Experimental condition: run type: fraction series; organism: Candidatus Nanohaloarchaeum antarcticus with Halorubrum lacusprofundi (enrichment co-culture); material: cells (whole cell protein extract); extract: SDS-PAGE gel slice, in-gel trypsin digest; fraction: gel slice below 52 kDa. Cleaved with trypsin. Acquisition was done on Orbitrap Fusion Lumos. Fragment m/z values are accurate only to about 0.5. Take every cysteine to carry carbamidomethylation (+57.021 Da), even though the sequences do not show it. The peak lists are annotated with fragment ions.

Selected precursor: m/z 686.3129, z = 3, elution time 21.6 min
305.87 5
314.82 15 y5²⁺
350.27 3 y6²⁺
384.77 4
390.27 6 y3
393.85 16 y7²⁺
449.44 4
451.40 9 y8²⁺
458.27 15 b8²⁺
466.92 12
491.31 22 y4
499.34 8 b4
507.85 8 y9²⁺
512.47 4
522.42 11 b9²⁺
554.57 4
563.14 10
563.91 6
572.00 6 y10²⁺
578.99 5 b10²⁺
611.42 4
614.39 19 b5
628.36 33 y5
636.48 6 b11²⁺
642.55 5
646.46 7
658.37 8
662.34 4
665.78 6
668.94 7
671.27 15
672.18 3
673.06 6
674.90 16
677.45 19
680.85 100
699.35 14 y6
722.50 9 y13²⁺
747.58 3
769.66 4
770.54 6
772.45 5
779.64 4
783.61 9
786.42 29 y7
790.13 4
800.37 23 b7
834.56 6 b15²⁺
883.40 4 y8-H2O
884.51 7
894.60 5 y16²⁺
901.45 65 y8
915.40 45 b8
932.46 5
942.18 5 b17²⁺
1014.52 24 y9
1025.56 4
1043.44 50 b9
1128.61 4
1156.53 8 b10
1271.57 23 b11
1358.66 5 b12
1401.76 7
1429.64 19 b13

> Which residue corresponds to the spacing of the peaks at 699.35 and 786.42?
Measured gap 87.07 versus residue mass 87.03: a match to serine (S).

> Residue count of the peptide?
A total of 18 residues.

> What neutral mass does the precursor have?
The neutral mass is 2055.917 Da, from (m/z − 1.00728) × 3.

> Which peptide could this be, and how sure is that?
LRNDDGEDQLDSAHTTNR
Match probability: 0.98

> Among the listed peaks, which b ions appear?
b4, b5, b7, b8, b9, b10, b11, b12, b13, b15 and b17.

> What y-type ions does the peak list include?
y3, y4, y5, y6, y7, y8, y9, y10, y13 and y16.

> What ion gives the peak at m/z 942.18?
The annotation at m/z 942.18 is b17²⁺, which stands for the first 17 residues (LRNDDGEDQLDSAHTTN), charge 2+.

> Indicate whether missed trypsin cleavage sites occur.
1, located after R2.